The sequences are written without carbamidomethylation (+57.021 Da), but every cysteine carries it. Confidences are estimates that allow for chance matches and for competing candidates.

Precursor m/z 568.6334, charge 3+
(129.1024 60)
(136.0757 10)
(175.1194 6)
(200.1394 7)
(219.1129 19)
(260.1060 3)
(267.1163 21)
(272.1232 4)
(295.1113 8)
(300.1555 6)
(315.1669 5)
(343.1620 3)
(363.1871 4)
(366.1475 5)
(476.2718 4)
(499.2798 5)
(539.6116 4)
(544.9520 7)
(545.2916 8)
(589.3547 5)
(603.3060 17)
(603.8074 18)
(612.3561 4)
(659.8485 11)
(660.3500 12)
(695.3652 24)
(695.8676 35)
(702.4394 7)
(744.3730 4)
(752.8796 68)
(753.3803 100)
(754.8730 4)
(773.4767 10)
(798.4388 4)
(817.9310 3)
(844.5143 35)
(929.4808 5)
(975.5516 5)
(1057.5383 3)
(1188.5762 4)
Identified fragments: 175.12: y1 +R; 603.31: y9++; 659.85: y10++ +I; 695.37: y11++ +A; 752.88: y12++ +D; 544.95: y13+++ +K; 200.14: b2 +AK; 315.17: b3 +D; 612.36: y5-NH3; 798.44: y6-NH3; 929.48: y7-NH3; 1057.54: y8-NH3; 744.37: y12-NH3++; 300.16: int. DAI; 545.29: y13+++ isotope; 603.81: y9++ isotope; 660.35: y10++ isotope; 695.87: y11++ isotope; 753.38: y12++ isotope
ID: AKDAIMQMWLNARR
Confidence in the match: highly likely
Modifications: none
Calculated monoisotopic mass: 1702.8759 Da
Mass error: +1.4 ppm
Intensity explained: 60%
Source protein: Plasmalemma vesicle-associated protein (PLVAP, Q9BX97)
Organism: Homo sapiens
Order taken from the database: M6-R13

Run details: organism=Homo sapiens. Digestion: trypsin. The data were collected using HCD fragmentation.